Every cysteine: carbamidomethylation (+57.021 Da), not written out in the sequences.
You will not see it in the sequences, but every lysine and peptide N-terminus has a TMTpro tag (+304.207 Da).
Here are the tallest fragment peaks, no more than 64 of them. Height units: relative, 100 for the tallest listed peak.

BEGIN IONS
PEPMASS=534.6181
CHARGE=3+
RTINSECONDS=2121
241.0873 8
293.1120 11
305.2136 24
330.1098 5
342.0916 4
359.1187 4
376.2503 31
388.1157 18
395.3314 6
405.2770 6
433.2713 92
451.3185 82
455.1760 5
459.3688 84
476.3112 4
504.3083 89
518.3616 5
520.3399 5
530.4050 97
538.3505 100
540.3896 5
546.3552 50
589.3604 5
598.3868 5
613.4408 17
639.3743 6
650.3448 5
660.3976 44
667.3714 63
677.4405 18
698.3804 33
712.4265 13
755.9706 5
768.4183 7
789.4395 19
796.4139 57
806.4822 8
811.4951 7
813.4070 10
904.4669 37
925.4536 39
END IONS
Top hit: QLNEDCSK - high
Elemental formula: C54[13C]14H114N14[15N]4O23S
Theoretical neutral mass: 1600.8376 Da
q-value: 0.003
Species: Homo sapiens
Stretches of unproven order: none
Assignments: 451.32 is y1, 538.35 is y2, 698.38 is y3, 813.41 is y4, 433.27 is b1, 546.36 is b2, 660.40 is b3, 789.44 is b4, 904.47 is b5, 520.34 is y2-18, 405.28 is a1, 518.36 is a2, 359.12 is internal NED, 305.21 is whole tag

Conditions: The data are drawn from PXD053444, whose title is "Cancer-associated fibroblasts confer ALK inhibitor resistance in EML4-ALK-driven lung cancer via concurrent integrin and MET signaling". The sample was sourced from Homo sapiens. Conditions of this sample: run type: fraction series; extract: whole proteome (no phospho-enrichment); tmt channels: vehicle (DMSO) or ALK inhibitor (AL1), monoculture or coculture with fibroblasts, 4 replicates each; fraction: 10. Digestion: trypsin. Data acquired on Q Exactive.